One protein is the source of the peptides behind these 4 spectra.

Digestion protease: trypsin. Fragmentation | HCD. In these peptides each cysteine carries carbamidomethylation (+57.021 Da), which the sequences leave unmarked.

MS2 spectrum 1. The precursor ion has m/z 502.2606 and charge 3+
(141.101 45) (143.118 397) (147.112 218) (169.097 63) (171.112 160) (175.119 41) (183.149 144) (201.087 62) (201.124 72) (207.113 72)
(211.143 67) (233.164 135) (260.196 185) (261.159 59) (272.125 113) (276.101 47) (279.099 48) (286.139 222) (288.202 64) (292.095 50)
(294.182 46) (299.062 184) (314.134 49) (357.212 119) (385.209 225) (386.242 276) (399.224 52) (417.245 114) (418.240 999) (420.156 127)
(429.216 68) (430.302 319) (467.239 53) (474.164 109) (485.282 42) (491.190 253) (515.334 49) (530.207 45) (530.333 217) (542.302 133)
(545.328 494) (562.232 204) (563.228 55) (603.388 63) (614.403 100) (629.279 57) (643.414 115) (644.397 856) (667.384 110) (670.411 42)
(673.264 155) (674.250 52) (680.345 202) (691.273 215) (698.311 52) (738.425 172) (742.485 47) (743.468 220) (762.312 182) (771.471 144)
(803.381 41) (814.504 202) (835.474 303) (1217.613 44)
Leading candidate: SGM(+15.99)QAAEAVVDGLIK (almost certain)
Fragment matches: 147.112 y1 | 260.196 y2 | 272.125 internal AAE | 286.139 internal DGL | 292.095 b3 | 385.209 internal AVVD | 399.224 internal EAVV | 420.156 b4 | 430.302 y4 | 474.164 b5-NH3 | 491.190 b5 | 545.328 y5 | 562.232 b6 | 644.397 y6 | 673.264 b7-H2O | 674.250 b7-NH3 | 691.273 b7 | 698.311 b8-CH4SO | 743.468 y7 | 762.312 b8 | 814.504 y8

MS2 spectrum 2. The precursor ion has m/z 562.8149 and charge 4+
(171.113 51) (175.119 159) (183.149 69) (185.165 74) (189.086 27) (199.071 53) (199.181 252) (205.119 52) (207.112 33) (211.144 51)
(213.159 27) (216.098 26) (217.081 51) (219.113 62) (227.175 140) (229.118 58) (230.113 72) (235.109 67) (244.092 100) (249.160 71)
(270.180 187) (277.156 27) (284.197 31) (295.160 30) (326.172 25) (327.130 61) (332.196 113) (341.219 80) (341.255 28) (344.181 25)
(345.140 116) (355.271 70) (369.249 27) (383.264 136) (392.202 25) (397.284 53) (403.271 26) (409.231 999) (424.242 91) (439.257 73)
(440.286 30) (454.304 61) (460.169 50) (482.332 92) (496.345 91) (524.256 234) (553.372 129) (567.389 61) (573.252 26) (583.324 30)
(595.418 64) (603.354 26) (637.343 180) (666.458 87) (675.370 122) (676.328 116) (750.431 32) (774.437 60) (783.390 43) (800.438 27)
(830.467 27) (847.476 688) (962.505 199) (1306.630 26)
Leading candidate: IIVGLVAYLDTQDPLLDPHR (almost certain)
Fragment matches: 171.113 internal GL | 175.119 y1 | 183.149 internal PL-CO | 185.165 internal IV-CO | 189.086 internal DT-CO | 199.071 internal DT-H2O | 199.181 a2 | 205.119 y3++ | 207.112 internal AY-CO | 211.144 internal PL | 213.159 internal IV | 216.098 internal QD-CO | 217.081 internal DT | 227.175 b2 | 229.118 internal LD | 230.113 internal TQ | 235.109 internal AY | 244.092 internal QD | 249.160 internal YL-CO | 270.180 internal IVG | 277.156 internal YL | 284.197 internal LVA | 326.172 internal DPL | 327.130 internal DTQ-H2O | 341.219 internal GLVA | 345.140 internal DTQ | 355.271 a4 | 369.249 internal VGLV | 383.264 b4 | 392.202 y3-NH3 | 409.231 y3 | 424.242 y7++ | 439.257 internal DPLL | 460.169 internal DTQD | 496.345 b5 | 524.256 y4 | 595.418 b6 | 637.343 y5 | 666.458 b7 | 750.431 y6 | 783.390 y13-NH3++ | 847.476 y7 | 962.505 y8 | 1306.630 y11

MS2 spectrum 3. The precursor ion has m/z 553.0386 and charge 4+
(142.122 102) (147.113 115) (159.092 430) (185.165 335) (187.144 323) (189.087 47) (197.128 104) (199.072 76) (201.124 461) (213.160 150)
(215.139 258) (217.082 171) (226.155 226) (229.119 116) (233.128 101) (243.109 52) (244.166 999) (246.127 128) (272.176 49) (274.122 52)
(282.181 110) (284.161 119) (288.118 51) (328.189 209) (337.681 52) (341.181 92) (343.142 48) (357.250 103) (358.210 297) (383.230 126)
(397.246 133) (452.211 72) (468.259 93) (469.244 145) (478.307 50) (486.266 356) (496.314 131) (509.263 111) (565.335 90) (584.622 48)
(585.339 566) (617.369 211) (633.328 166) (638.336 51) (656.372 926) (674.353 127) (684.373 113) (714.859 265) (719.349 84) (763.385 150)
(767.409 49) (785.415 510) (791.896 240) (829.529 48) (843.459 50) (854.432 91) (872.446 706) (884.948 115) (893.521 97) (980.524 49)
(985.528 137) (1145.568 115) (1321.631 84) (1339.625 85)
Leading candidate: VLDIWGPYGLDHEDNKLPK (almost certain)
Fragment matches: 147.113 y1 | 159.092 Imm-W | 185.165 a2 | 213.160 b2 | 226.155 y2-H2O | 244.166 y2 | 328.189 b3 | 357.250 y3 | 509.263 y13+++ | 633.328 y11++ | 684.373 b6 | 714.859 y12++ | 763.385 y13++ | 791.896 y14++ | 843.459 y7 | 884.948 y15++ | 980.524 y8

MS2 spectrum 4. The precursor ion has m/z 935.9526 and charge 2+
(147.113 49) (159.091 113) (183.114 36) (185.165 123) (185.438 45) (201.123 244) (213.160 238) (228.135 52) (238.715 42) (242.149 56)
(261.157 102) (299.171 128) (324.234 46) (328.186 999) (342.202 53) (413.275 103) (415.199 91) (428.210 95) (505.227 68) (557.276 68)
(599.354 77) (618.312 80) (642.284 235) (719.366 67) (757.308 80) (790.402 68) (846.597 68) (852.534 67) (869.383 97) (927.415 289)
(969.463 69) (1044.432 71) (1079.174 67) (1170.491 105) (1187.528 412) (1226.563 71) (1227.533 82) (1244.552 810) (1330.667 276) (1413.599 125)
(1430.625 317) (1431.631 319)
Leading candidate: VLDIWGPYGLDHEDNK (almost certain)
Fragment matches: 147.113 y1 | 159.091 Imm-W | 185.165 a2 | 213.160 b2 | 261.157 y2 | 328.186 b3 | 342.202 internal LDI | 415.199 internal DIW | 505.227 y4 | 642.284 y5 | 757.308 y6 | 927.415 y8 | 1187.528 y10 | 1227.533 y11-NH3 | 1244.552 y11 | 1413.599 y12-NH3 | 1430.625 y12 | 1431.631 y12 iso1

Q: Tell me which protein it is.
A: Electron transfer flavoprotein-ubiquinone oxidoreductase (B9G79_13825, A0A1Z3NAT1, Bdellovibrio bacteriovorus).

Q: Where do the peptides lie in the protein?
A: IIVGLVAYLDTQDPLLDPHR (276-295), SGMQAAEAVVDGLIK (363-377), VLDIWGPYGLDHEDNK (451-466), VLDIWGPYGLDHEDNKLPK (451-469).

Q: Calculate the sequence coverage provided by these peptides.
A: Coverage: 54 of 578 residues, 9%.